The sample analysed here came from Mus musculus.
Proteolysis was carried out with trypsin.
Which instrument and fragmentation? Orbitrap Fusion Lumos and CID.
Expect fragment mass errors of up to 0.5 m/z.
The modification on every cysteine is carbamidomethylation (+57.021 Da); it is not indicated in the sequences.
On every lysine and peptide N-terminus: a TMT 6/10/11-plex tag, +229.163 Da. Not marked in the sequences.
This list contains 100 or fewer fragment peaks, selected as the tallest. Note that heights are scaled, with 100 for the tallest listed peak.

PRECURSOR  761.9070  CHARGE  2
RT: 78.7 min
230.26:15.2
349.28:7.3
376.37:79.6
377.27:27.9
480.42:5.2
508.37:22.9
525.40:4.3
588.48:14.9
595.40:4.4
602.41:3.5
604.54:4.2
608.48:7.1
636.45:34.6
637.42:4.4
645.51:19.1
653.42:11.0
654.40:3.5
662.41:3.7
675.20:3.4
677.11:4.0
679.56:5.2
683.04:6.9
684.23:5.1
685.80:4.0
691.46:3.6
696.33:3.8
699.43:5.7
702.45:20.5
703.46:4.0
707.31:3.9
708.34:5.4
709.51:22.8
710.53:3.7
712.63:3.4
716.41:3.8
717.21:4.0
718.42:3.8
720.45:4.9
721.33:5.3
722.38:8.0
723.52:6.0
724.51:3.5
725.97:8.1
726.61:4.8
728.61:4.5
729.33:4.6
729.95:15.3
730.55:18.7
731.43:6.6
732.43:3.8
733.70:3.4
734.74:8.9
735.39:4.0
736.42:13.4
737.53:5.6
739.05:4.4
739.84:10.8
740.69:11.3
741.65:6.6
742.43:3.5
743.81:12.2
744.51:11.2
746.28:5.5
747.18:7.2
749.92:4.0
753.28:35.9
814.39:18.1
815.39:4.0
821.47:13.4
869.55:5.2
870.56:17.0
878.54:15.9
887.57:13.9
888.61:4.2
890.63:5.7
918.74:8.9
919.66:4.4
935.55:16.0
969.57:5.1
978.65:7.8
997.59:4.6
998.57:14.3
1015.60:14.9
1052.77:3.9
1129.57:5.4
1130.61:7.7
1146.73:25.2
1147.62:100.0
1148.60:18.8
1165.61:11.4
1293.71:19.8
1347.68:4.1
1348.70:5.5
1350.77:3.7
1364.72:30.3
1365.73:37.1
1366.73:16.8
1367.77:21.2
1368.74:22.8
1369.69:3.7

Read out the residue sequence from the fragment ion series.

The precursor at m/z 761.9070, charge 2+, has a neutral mass of 1521.799 Da.

y ladder from the C-terminus, baseline water + proton = 19.018:
y1 376.37: +357.35 = K(+229.16)
y3 588.48: +212.11 = perhaps D + P, or L/I + V (order unknown)
y4 645.51: +57.03 = G
y5 702.45: +56.94 = G
y7 887.57: +185.12 = perhaps A + N, or G + Q (order unknown)
y8 1015.60: +128.03 = Q
y9 1146.73: +131.13 = M
The gap from the last y ion to the whole peptide (MH+) is 376.08, which corresponds to F with the terminal +229.16

The b series goes from the N-terminus, and its starting value is a proton (1.007):
b2 508.37: +507.36 = perhaps D + Y, or F + M, or M + M(+15.99), after taking off the terminal +229.16 (order unknown)
b3 636.45: +128.08 = Q
b5 821.47: +185.02 = perhaps A + N, or G + Q (order unknown)
b6 878.54: +57.07 = G
b7 935.55: +57.01 = G
b9 1147.62: +212.07 = perhaps D + P, or L/I + V (order unknown)
Last b -> MH+ - H2O (whole peptide): 357.18 = K(+229.16)

So far the sequence reads FMQ<185.02>GG<212.07>K, with masses in place of the unread parts.

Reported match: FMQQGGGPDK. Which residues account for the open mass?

QG accounts for the 185.02 gap (calc. 185.080).
PD accounts for the 212.07 gap (calc. 212.080).
Calculated mass 1521.802 Da; observed 1521.799 Da.

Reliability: confident
Assignments:
| m/z | ion |
|---|---|
| 349.28 | a1 |
| 376.37 | y1 |
| 480.42 | a2 |
| 508.37 | b2 |
| 588.48 | y3 |
| 608.48 | a3 |
| 636.45 | b3 |
| 637.42 | b3 iso1 |
| 645.51 | y4 |
| 702.45 | y5 |
| 703.46 | y5 iso1 |
| 736.42 | a4 |
| 753.28 | p-H2O 2+ |
| 821.47 | b5 |
| 869.55 | y7-H2O |
| 870.56 | y7-NH3 |
| 878.54 | b6 |
| 887.57 | y7 |
| 888.61 | y7 iso1 |
| 935.55 | b7 |
| 997.59 | y8-H2O |
| 998.57 | y8-NH3 |
| 1015.60 | y8 |
| 1130.61 | b9-NH3 |
| 1146.73 | y9 |
| 1147.62 | b9 |
| 1148.60 | b9 iso1 |